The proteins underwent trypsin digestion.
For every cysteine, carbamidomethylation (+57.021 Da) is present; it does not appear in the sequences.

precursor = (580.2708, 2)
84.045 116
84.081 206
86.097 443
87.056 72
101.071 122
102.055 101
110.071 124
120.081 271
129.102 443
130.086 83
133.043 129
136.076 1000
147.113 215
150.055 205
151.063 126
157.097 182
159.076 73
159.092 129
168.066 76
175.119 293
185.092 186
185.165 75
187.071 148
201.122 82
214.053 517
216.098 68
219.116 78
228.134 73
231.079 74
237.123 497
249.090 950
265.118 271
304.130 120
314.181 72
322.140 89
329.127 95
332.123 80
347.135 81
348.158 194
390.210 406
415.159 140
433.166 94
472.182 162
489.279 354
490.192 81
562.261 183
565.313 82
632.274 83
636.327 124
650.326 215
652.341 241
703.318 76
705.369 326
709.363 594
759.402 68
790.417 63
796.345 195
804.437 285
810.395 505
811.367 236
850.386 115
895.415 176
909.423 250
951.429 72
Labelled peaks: 84.045 imm E-H2O, 102.055 a1, 136.076 imm Y, 159.076 a2, 175.119 y1, 187.071 b2, 216.098 GSA internal, 322.140 a3, 332.123 b3-H2O, 390.210 y4, 489.279 y5, 490.192 b5-H2O, 652.341 y6, 709.363 y7
First choice: EGYTGYVGSAR (99%)
Modifications: none | Formula: C50H74N14O18 | Mass error: -3.0 ppm | Backbone bonds with an ion: 6 of 10